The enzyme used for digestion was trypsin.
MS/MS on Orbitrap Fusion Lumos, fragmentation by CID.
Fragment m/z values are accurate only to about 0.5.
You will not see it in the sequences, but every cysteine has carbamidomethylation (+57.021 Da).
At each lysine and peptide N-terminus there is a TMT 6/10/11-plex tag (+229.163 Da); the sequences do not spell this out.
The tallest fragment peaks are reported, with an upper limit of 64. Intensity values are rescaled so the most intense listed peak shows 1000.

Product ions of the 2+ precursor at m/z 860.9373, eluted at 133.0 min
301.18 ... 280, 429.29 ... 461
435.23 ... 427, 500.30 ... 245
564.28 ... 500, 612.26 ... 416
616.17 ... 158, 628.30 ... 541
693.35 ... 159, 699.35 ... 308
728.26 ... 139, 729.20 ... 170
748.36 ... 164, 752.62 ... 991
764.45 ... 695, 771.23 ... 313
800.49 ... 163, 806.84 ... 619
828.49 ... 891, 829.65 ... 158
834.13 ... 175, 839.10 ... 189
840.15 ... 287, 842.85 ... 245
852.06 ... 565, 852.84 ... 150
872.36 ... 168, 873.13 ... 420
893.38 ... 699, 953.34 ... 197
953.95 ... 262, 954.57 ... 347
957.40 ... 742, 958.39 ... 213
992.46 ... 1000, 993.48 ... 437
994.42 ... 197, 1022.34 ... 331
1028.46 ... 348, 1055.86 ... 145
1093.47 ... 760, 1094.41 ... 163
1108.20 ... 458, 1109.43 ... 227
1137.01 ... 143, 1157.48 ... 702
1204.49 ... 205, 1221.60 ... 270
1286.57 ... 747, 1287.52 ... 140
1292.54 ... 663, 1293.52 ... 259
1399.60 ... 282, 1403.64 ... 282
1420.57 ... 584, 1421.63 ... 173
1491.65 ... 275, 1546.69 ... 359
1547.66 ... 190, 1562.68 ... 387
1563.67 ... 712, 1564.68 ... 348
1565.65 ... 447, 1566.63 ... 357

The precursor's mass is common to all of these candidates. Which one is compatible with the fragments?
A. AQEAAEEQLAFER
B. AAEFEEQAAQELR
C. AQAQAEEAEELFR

Candidate C, AQAQAEEAEELFR. Count of matched b and y ions: 7 for A, 4 for B and 22 for C.

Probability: 99%
Assignments:
  828.49 b6
  1093.47 y9
  1286.57 b10
  957.40 b7
  1157.48 b9
  893.38 y7
  764.45 y6
  1292.54 y11
  1420.57 y12
  852.06 prec-H2O++
  628.30 b4
  564.28 y4
  429.29 b2
  435.23 y3
  1546.69 b12
  1028.46 b8
  1022.34 y8
  699.35 b5
  1399.60 b11
  1403.64 y12-NH3
  301.18 b1
  1221.60 y10
  1293.52 y11 iso1
  500.30 b3
  958.39 b7 iso1
  1204.49 y10-NH3
  1547.66 b12 iso1
  1421.63 y12 iso1
  1094.41 y9 iso1
  693.35 y5
  829.65 b6 iso1
  1287.52 b10 iso1